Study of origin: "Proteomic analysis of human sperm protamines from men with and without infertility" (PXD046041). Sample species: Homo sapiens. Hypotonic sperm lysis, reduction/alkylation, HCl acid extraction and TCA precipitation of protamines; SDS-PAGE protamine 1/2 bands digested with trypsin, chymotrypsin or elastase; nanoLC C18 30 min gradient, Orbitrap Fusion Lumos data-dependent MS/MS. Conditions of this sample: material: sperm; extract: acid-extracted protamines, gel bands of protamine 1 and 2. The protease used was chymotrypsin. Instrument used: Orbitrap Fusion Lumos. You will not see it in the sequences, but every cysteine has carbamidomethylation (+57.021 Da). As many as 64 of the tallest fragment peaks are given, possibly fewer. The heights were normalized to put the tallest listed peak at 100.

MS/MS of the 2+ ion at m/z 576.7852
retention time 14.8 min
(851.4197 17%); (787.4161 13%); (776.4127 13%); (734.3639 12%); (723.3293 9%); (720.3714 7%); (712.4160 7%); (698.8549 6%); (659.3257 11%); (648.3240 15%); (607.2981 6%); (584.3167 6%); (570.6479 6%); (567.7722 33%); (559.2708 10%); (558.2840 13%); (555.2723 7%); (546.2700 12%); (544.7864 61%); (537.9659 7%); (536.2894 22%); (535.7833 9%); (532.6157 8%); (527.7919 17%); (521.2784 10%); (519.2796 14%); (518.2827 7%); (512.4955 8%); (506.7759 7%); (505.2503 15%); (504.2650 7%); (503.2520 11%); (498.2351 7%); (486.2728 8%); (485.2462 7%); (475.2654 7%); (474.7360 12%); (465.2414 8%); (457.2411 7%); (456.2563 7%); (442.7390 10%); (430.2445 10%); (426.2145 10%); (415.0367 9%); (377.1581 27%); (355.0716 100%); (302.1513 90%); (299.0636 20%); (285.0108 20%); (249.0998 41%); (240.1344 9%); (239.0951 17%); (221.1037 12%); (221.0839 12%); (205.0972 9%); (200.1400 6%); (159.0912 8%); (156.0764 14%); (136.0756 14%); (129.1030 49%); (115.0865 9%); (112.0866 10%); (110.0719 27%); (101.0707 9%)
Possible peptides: {"[Gln->pyro-Glu]-QHQKAM[Oxidation]KPW": 0.99}
PTMs: cyclisation to pyroglutamate on the N-terminus and oxidation on M6
Elemental formula: C52H77N15O13S
Calculated monoisotopic mass: 1151.5546 Da
Bonds covered: 7 of 8
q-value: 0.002
Source protein: Alpha-S2-casein (CSN1S2, P02663)
Protein positions: 200-208
Taxon: Bos taurus
Precursor neutral mass: 1151.556 Da
Order taken from the database: A5-M6
What each peak is: 101.0707 immonium Q, 110.0719 immonium H, 159.0912 immonium W, 205.0972 y1, 221.1037 a2, 249.0998 b2, 302.1513 y2, 377.1581 b3, 426.2145 b7++, 430.2445 y3, 474.7360 b8++, 505.2503 b4, 521.2784 y8++, 544.7864 precursor-CH4SO++, 558.2840 b5-H2O, 559.2708 b5-NH3, 567.7722 precursor-H2O++, 584.3167 y5-CH4SO, 648.3240 y5, 659.3257 b6-CH4SO, 712.4160 y6-CH4SO, 723.3293 b6, 776.4127 y6, 851.4197 b7